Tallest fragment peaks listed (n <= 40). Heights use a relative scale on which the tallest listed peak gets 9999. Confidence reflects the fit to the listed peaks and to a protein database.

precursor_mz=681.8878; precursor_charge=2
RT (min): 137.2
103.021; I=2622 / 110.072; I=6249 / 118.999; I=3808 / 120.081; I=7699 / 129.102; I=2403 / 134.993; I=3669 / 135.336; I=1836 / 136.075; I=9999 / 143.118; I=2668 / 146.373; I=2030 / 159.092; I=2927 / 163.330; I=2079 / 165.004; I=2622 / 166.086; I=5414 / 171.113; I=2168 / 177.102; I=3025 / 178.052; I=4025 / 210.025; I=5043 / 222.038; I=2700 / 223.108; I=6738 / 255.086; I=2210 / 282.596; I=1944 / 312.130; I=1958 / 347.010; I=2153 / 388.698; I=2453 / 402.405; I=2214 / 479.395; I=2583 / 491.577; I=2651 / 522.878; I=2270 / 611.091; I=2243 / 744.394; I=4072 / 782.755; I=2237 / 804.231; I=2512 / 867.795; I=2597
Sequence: AVLHHWLLGLGF [probable, 90%]
Molecular formula: C68H99N17O13; Calculated monoisotopic mass: 1361.7608 Da; Error: +0.2 ppm; Intensity explained: 33%; Cleavages seen: 4 of 11; Source protein: Uncharacterized protein (LtaPh_0805500, A0A640KEM1); Location: 265-276; Observed mass: 1361.761 Da
Fragment matches: 120.081 [imm. F] | 223.108 [y2] | 110.072 [imm. H] | 166.086 [y1] | 744.394 [b6] | 159.092 [imm. W] | 143.118 [a2] | 171.113 [b2]

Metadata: The study covers Leishmania tarentolae and Trypanosoma cruzi cruzi. Peptides were produced with trypsin as the protease. Instrument for these spectra: Q Exactive.